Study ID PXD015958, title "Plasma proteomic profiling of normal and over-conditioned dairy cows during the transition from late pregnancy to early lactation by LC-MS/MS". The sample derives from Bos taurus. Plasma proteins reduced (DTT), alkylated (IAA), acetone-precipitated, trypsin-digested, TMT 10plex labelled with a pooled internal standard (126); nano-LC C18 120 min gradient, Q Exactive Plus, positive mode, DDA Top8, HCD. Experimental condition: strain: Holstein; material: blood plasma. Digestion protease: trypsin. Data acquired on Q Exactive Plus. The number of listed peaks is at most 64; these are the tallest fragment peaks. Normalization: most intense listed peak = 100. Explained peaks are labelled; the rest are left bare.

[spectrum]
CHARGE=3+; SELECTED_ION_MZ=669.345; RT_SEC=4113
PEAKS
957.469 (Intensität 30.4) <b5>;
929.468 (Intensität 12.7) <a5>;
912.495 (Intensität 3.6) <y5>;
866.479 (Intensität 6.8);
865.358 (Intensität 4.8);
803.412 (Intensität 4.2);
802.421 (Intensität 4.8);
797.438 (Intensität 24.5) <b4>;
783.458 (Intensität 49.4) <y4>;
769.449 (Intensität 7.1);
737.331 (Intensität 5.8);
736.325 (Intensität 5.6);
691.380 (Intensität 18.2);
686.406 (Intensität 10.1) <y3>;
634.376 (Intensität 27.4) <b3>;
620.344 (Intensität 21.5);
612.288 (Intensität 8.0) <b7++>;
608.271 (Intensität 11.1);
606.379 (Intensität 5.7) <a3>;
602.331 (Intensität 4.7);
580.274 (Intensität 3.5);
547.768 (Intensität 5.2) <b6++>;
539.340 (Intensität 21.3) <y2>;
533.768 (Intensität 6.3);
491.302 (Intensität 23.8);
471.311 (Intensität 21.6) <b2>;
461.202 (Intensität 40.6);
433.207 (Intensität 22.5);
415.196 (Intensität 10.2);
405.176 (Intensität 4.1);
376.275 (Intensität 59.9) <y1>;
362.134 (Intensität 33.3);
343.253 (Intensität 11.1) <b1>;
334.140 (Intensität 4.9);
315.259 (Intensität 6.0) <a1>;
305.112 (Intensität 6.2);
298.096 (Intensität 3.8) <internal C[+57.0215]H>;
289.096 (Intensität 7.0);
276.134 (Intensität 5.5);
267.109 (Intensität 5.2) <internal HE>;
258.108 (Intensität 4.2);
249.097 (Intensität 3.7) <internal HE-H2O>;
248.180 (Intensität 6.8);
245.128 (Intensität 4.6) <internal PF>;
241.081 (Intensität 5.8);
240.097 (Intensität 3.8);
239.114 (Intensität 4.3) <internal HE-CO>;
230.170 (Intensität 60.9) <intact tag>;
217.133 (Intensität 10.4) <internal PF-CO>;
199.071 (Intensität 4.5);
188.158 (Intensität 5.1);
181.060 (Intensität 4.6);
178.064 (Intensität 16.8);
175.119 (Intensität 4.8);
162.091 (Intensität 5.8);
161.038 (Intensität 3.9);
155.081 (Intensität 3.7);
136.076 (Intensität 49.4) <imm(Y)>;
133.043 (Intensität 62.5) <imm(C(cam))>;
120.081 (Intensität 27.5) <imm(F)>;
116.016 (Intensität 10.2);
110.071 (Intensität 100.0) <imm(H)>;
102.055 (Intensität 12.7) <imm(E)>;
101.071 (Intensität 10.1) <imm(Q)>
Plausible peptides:
  [+229.1629]-IQYYC[+57.0215]HEPFYK[+229.1629] (99%)
Molecular formula: C90[13C]8H138N18[15N]2O23S
Intensity explained: 66%
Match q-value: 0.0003
Organism: Bos taurus
Residues whose order the peaks leave open: none